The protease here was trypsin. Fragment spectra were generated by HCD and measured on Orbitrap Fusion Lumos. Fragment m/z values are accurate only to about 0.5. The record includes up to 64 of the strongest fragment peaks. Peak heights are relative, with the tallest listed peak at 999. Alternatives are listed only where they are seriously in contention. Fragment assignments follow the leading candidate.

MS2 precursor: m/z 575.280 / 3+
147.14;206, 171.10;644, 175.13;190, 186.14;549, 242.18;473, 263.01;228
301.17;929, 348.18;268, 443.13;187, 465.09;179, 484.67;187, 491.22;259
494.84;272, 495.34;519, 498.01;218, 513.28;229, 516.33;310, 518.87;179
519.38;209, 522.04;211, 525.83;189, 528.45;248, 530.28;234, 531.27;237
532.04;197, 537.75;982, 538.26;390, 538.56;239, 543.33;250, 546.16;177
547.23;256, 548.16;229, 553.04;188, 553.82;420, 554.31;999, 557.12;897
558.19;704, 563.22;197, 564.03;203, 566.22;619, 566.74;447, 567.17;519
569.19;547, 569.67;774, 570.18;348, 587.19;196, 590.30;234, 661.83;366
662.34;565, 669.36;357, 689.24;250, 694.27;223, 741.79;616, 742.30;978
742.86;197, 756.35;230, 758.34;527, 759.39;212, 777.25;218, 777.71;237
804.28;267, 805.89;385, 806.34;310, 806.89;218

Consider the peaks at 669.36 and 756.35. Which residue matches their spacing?
The separation is 86.99, consistent with serine (S) at residue mass 87.03.

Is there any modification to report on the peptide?
Yes. The peptide carries the following: acetylation on the N-terminus, carbamidomethylation on C4 and oxidation on M9.

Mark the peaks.
y1 +K 147.14
y3 +PG 301.17
y7 669.36
y8 +S 756.35
y13^2 662.34
y14^2 +C(+57.02) 742.30
y15^2 +A 777.71
y16^2 +G 805.89
y16^3 537.75
b2 +(+42.01)-AG 171.10
b3 +A 242.18
b6 +C(+57.02)GK 587.19
b9^2 +PHM(+15.99) 484.67
b10^2 +S 528.45
y2-H2O 186.14

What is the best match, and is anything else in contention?
(+42.01)-AGAC(+57.02)GKPHM(+15.99)SPASLPGK
Estimated confidence: confident

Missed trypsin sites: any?
There are none.